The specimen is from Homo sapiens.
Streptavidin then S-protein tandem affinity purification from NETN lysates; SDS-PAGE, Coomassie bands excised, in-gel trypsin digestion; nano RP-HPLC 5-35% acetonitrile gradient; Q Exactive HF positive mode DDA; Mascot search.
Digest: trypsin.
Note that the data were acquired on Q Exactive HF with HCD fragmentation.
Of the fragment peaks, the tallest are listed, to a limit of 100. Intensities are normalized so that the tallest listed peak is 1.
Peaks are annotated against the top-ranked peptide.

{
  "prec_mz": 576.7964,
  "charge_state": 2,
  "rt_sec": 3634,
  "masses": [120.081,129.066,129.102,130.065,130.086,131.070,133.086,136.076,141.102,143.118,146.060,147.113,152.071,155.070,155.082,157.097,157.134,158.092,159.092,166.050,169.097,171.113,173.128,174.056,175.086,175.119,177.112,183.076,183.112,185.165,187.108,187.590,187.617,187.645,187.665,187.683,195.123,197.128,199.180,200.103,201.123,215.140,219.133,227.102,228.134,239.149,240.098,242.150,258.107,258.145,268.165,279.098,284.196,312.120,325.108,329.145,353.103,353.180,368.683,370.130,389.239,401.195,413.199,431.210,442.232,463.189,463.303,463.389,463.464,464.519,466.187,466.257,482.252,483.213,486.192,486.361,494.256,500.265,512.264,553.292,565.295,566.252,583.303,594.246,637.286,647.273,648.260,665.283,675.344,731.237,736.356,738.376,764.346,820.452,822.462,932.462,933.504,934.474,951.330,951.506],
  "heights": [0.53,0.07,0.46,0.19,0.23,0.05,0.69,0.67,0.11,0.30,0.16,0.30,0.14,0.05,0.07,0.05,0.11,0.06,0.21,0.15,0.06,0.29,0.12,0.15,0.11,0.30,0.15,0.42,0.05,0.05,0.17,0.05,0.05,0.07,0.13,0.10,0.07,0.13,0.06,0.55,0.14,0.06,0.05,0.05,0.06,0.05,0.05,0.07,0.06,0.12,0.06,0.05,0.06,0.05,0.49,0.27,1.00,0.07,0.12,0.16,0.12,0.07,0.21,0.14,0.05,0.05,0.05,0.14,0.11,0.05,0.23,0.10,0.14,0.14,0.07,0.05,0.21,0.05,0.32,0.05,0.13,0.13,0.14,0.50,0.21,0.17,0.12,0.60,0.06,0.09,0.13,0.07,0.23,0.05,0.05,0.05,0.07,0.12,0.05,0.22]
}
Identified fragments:
219.133,y(2) +LS
389.239,y(4) +LG
200.103,b(2) +AQ
353.103,b(3) +E(al)
466.187,b(4) +L
594.246,b(5) +Q
665.283,b(6) +A
764.346,b(7) +V
201.123,y(2)-H2O
258.145,y(3)-H2O
183.076,b(2)-NH3
647.273,b(6)-H2O
648.260,b(6)-NH3
325.108,a(3)
566.252,a(5)
637.286,a(6)
736.356,a(7)
284.196,int(AVL)
Likeliest peptide: AQELQAVLGLS with an aluminium ion in place of three protons (+23.958 Da) (unlocalised) 0.90
Species: Homo sapiens